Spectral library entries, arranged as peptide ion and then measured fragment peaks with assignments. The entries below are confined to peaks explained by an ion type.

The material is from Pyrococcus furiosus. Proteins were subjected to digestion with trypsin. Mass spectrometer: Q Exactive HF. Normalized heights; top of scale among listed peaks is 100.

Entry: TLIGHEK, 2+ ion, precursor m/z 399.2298
	110.071/14 <Imm-H>
	129.102/3 <y1-H2O>
	187.144/100 <a2>
	195.088/7 <int GH>
	215.139/14 <b2>
	258.143/5 <y2-H2O>
	267.109/5 <int HE>
	276.155/5 <y2>
	308.171/16 <int IGH>
	413.213/10 <y3>
	437.213/12 <int IGHE>
	470.237/20 <y4>
	565.303/4 <y5-H2O>
	583.318/30 <y5>
Confidence: 0.95

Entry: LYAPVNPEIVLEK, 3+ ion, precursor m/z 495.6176
	129.102/37 <y1-H2O>
	130.086/45 <y1-NH3>
	136.076/100 <Imm-Y>
	147.113/46 <y1>
	185.165/9 <int IV-CO>
	197.128/40 <int PV>
	199.108/39 <int PE-CO>
	213.159/14 <int IV>
	227.102/59 <int PE>
	243.132/9 <int EI>
	249.159/85 <a2>
	258.145/33 <y2-H2O>
	276.155/28 <y2>
	277.155/51 <b2>
	311.171/53 <int PVN>
	340.188/36 <int PEI>
	342.203/10 <int EIV>
	348.191/39 <b3>
	389.238/40 <y3>
	414.248/19 <y7++>
	439.254/30 <int PEIV>
	445.243/12 <b4>
	488.304/29 <y4>
	601.394/38 <y5>
	730.432/12 <y6>
	827.484/33 <y7>
Confidence: 0.99

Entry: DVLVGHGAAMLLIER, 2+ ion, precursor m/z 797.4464
	110.072/38 <Imm-H>
	167.093/14 <int GH-CO>
	175.119/32 <y1>
	187.108/42 <a2>
	195.088/13 <int GH>
	215.103/96 <b2>
	328.188/40 <b3>
	555.809/39 <y10++>
	584.319/8 <y11++>
	621.340/7 <b6>
	788.439/7 <parent-H2O++>
	845.488/11 <y7>
	916.527/10 <y8>
	973.548/85 <y9>
	1167.631/100 <y11>
	1266.693/22 <y12>
Confidence: 0.99

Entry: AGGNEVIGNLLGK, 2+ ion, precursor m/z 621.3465
	186.088/19 <b3>
	204.134/41 <y2>
	317.218/33 <y3>
	601.364/53 <y6>
	714.445/100 <y7>
	813.522/22 <y8>
Confidence: 0.99